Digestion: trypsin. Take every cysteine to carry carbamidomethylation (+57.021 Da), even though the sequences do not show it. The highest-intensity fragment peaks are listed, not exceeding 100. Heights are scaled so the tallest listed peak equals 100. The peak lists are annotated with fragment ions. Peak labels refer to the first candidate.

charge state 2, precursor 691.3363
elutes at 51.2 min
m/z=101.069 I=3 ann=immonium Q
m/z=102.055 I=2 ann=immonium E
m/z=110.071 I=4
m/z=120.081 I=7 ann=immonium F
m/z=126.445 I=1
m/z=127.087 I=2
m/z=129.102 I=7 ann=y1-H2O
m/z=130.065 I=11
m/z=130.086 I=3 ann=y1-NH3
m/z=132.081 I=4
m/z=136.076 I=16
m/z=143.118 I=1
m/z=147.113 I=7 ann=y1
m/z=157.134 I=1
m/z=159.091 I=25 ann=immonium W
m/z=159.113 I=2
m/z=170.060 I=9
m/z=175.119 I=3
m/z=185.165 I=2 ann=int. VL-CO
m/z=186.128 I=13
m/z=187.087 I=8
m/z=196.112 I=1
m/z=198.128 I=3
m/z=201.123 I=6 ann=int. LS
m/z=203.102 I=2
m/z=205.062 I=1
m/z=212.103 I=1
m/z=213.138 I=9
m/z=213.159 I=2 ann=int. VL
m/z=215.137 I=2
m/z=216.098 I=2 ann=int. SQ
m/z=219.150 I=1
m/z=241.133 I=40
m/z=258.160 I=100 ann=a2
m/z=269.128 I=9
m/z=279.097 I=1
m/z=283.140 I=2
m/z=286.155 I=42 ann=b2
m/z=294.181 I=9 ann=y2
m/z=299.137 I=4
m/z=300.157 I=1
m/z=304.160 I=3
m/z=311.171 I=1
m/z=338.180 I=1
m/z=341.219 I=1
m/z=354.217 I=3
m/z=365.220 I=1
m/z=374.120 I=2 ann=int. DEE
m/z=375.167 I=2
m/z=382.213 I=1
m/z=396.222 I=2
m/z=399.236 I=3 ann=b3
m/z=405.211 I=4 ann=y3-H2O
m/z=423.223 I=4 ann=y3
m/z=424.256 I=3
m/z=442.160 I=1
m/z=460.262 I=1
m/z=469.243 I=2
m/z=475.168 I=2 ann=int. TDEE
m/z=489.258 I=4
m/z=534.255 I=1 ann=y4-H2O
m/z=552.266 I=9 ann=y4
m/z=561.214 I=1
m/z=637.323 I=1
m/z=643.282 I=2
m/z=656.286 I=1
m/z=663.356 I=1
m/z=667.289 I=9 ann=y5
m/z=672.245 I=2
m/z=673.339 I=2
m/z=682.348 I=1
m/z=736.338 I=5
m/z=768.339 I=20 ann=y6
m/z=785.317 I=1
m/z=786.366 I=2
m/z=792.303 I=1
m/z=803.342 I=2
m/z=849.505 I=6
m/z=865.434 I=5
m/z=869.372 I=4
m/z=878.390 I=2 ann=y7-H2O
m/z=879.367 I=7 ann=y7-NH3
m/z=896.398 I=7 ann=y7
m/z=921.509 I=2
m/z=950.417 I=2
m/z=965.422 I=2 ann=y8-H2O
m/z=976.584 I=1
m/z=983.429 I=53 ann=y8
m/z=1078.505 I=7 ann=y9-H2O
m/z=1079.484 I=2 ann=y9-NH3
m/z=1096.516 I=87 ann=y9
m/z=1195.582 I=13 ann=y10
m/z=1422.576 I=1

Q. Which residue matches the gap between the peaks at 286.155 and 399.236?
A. The spacing of 113.081 matches leucine or isoleucine (L/I), whose residue mass is 113.084.

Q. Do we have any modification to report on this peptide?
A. None to report.

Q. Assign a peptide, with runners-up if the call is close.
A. WVLSQTDEEFK, 99%

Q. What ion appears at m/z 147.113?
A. m/z 147.113 is due to y1, that is, the last residue (K), charge 1+.

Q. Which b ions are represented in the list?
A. b2 and b3.